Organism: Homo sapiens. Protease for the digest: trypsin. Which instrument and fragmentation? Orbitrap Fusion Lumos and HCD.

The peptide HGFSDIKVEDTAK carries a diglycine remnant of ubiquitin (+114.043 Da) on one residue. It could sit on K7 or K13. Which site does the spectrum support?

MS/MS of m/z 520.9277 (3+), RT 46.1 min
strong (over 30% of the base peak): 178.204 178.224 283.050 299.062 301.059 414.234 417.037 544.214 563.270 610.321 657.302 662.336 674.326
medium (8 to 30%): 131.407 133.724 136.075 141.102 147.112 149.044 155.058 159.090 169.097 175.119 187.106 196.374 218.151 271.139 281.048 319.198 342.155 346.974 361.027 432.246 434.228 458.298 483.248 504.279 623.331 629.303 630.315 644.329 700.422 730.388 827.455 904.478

y1 at 147.112, y5 at 563.270 and y6 at 662.336 will fit K7 but will not fit K13. So it is K7: HGFSDIK[+114.0429]VEDTAK.

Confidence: 99%
Marked peaks: 147.112 y1; 218.151 y2; 319.198 y3; 342.155 b3; 434.228 y4; 544.214 b5; 563.270 y5; 610.321 y10++; 629.303 a6; 644.329 y6-H2O; 657.302 b6; 662.336 y6; 904.478 y7